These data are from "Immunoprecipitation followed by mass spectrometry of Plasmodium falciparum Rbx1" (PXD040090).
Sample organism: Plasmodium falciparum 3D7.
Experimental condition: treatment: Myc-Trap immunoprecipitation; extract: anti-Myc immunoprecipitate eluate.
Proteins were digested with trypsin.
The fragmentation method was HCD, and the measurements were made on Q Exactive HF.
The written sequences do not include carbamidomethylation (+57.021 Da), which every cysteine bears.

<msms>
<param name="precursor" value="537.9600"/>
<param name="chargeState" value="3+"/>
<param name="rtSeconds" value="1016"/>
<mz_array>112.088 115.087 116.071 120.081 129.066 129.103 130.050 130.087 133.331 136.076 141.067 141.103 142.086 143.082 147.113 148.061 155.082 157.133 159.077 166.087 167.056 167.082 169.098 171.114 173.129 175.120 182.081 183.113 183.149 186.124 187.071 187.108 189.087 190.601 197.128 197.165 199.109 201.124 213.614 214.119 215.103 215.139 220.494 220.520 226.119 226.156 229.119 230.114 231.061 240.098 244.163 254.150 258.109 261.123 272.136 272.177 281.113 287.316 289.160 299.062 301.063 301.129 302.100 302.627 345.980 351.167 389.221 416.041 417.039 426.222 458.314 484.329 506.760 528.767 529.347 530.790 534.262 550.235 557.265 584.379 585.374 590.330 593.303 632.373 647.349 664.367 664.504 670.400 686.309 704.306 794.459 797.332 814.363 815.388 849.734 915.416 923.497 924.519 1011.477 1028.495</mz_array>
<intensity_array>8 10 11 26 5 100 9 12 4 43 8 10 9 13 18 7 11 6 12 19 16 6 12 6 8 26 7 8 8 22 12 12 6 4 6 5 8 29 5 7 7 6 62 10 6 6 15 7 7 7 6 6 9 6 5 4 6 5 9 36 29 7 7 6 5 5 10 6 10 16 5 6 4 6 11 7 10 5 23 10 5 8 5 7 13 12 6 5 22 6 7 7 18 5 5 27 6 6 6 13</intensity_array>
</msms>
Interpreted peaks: 175.120: y1, 289.160: y2, 426.222: y3, 213.614: y3²⁺, 557.265: y4, 686.309: y5, 814.363: y6, 915.416: y7, 1028.495: y8, 129.103: b2²⁺, 584.379: b5, 272.136: y2-NH3, 797.332: y6-NH3, 1011.477: y8-NH3, 112.088: imm(R-NH3)
Proposed peptides:
1. KKVDILTQEMHNR (very strong, 99%)
Chemical formula: C68H118N22O21S; Monoisotopic mass: 1610.8563 Da; Share of listed intensity explained: 25%; Bonds covered: 9 of 12; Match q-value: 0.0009; Source protein: RNA helicase (PF3D7_1468700, Q8IKF0); Taxon: Plasmodium falciparum; Neutral mass: 1610.858 Da